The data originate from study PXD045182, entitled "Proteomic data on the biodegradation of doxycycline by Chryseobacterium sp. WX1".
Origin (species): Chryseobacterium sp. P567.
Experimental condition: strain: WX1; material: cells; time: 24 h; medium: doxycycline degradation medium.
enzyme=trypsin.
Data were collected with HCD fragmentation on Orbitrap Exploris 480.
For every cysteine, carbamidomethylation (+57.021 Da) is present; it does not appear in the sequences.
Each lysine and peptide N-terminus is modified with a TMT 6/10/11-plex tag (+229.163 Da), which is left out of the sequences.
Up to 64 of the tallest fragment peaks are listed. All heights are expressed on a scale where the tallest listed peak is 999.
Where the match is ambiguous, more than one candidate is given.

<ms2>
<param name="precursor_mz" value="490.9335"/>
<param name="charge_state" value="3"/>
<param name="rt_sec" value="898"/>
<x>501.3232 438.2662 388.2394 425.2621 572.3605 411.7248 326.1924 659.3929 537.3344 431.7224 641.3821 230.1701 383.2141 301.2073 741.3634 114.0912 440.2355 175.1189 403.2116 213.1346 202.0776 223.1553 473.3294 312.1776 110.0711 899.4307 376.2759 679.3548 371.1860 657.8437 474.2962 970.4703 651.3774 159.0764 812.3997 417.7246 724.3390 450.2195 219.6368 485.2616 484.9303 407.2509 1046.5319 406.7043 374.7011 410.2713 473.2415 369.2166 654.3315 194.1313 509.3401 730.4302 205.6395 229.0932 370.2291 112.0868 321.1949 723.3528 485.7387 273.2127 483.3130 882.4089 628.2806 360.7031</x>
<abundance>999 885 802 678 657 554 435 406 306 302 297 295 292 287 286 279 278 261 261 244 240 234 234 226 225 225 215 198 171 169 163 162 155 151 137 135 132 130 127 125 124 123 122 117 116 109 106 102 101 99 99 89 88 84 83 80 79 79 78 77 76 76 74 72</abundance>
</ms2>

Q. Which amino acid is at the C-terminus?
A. Leucine or isoleucine, i.e. L/I.

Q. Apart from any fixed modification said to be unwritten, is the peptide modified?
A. The answer is no.

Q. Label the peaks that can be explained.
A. {"110.0711": "immonium H", "112.0868": "immonium R-NH3", "114.0912": "y(1)-H2O", "159.0764": "AS internal", "213.1346": "y(3)^2", "230.1701": "intact tag", "273.2127": "a(1)", "301.2073": "b(1)", "370.2291": "b(2)-H2O", "371.1860": "y(6)^2", "388.2394": "b(2)", "406.7043": "y(7)^2", "407.2509": "y(3)-H2O", "425.2621": "y(3)", "450.2195": "y(8)^2", "473.3294": "a(3)", "483.3130": "b(3)-H2O", "484.9303": "prec-H2O^3", "485.2616": "prec-NH3^3", "485.7387": "y(9)^2", "501.3232": "b(3)", "572.3605": "b(4)", "641.3821": "b(5)-H2O", "654.3315": "y(5)", "659.3929": "b(5)", "723.3528": "y(6)-H2O", "724.3390": "y(6)-NH3", "730.4302": "b(6)", "741.3634": "y(6)", "812.3997": "y(7)", "882.4089": "y(8)-NH3", "899.4307": "y(8)", "970.4703": "y(9)", "1046.5319": "b(9)"}

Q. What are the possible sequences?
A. {"ASIASASNDHRL": "99%"}

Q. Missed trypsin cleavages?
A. 1 found, after R11.